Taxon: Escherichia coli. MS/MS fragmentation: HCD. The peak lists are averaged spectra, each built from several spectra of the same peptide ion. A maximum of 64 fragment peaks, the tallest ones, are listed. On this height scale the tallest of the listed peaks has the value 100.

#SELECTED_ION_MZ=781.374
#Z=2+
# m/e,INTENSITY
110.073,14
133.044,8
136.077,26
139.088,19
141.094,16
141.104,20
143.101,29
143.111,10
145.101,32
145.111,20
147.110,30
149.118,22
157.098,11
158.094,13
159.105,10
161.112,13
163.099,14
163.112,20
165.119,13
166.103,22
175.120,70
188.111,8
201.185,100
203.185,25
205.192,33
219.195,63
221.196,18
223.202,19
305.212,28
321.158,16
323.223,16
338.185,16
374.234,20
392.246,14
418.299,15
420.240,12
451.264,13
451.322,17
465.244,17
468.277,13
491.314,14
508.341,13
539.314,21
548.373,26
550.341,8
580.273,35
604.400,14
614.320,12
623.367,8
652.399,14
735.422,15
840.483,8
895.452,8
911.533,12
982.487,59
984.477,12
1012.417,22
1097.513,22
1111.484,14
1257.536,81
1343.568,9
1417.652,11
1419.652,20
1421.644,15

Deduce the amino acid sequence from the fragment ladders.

A precursor at m/z 781.374 with charge 2+ means a neutral mass of 1560.733 Da.

From the C-terminus, the y series, with water plus one proton (19.018) as its origin:
y1 175.120: +156.102 = R
y2 338.185: +163.065 = Y
y3 451.264: +113.079 = L/I
y4 550.341: +99.077 = V
y6 735.422: +185.081 = a mass that would fit A + N, or G + Q
y? 895.452: +160.030 = a mass that would fit C + G
y? 982.487: +87.035 = S
y? 1097.513: +115.026 = D
What is left from the last y ion to MH+: 464.23 = a mass that would fit C + G, after taking off the terminal +304.21

b ions in order from the N-terminus, measured from a proton (1.007):
b? 465.244: +464.237 = a mass that would fit C + G, after taking off the terminal +304.21
b? 580.273: +115.029 = D
b? 1012.417: +432.144 = an unread stretch
b? 1111.484: +99.067 = V
From the last b ion to the whole peptide (MH+ - H2O): 432.25 = an unread stretch

Sequence with mass gaps: [464.237 Da]DS[160.030 Da][185.081 Da]VLYR. I and L are not distinguished.

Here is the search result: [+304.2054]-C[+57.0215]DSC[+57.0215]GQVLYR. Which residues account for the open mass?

Gap 464.237 -> [+304.2054]-C[+57.0215] (464.236)
Gap 160.030 -> C[+57.0215] (160.031)
Gap 185.081 -> GQ (185.080)
Total: 1560.733 Da calculated, 1560.733 Da from the precursor.

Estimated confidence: 99%
Fragment matches: 133.044 [C(cam) immonium], 136.077 [Y immonium], 158.094 [y1-NH3], 175.120 [y1], 305.212 [whole tag], 321.158 [y2-NH3], 338.185 [y2], 451.264 [y3], 465.244 [b1], 550.341 [y4], 580.273 [b2], 735.422 [y6], 895.452 [y7], 982.487 [y8], 1012.417 [b6], 1097.513 [y9], 1111.484 [b7]